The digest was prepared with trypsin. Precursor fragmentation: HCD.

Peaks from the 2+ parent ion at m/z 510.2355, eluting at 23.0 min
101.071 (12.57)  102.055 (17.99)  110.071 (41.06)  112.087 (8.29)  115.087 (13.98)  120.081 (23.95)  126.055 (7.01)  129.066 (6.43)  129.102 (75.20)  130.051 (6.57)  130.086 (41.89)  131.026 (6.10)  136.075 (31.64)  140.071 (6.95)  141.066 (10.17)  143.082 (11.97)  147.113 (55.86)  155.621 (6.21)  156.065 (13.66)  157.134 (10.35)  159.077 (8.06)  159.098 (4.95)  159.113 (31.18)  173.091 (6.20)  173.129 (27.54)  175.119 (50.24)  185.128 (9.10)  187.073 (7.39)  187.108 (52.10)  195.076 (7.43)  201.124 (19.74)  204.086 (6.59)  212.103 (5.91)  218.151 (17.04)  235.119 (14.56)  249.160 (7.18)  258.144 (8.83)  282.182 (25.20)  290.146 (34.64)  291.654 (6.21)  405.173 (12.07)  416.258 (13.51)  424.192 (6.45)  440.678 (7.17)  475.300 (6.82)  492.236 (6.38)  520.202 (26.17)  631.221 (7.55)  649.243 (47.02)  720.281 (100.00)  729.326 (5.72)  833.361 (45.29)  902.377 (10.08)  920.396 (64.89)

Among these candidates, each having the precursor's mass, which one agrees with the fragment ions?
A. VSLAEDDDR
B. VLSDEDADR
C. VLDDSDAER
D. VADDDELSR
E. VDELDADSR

Candidate A. The number of matched b and y ions is 9 for A, 4 for B, 2 for C, 2 for D and 2 for E.

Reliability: 0.99
What each peak is:
y6: 720.281
y8: 920.396
b2: 187.108
y1: 175.119
y5: 649.243
y7: 833.361
y2: 290.146
a2: 159.113
internal-SL-28: 173.129
y4: 520.202
b3-18: 282.182
internal-SL: 201.124
imm. E: 102.055
y3: 405.173
internal-LA-28: 157.134
y8-18: 902.377
internal-LA: 185.128
imm. R-17: 112.087